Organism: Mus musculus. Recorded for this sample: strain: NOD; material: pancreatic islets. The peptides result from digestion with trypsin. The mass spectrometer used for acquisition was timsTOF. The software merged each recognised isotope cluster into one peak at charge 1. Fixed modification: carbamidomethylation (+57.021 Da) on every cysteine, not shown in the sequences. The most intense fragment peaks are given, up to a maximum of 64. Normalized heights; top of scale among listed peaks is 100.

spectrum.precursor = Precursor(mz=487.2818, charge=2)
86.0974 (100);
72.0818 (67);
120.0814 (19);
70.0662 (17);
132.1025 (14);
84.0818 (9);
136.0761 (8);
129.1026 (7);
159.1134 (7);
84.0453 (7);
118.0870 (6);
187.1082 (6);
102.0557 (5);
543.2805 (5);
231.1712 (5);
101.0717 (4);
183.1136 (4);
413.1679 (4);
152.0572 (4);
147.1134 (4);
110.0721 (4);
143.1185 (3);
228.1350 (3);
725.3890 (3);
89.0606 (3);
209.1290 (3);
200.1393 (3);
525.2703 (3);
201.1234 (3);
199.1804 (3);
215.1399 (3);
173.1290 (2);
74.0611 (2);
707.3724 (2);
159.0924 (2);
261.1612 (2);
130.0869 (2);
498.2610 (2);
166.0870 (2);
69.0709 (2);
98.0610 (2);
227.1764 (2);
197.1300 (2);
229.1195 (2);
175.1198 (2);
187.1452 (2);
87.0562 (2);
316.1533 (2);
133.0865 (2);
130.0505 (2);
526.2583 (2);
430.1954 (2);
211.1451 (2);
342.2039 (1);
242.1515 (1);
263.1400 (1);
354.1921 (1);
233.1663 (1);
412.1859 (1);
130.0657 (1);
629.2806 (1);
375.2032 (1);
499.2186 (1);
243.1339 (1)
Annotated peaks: imm(L/I) at 86.0974, imm(V) at 72.0818, y1 at 132.1025, internal-VS-CO at 159.1134, imm(Q-NH3) at 84.0453, internal-VS at 187.1082, b5 at 543.2805, y2 at 231.1712, a1 at 101.0717, internal-IS-H2O at 183.1136, b4-NH3 at 413.1679, b2 at 228.1350, b7-H2O at 725.3890, a2 at 200.1393, b5-H2O at 525.2703, internal-IS at 201.1234, internal-LI-CO at 199.1804, internal-IS-CO at 173.1290, internal-LI at 227.1764, internal-DL at 229.1195, internal-SDL at 316.1533, b5-NH3 at 526.2583, b4 at 430.1954, internal-DLI at 342.2039, b4-H2O at 412.1859
Peptide candidates:
1) QVSDLISVL (favoured, 70%)
Precursor neutral mass: 972.549 Da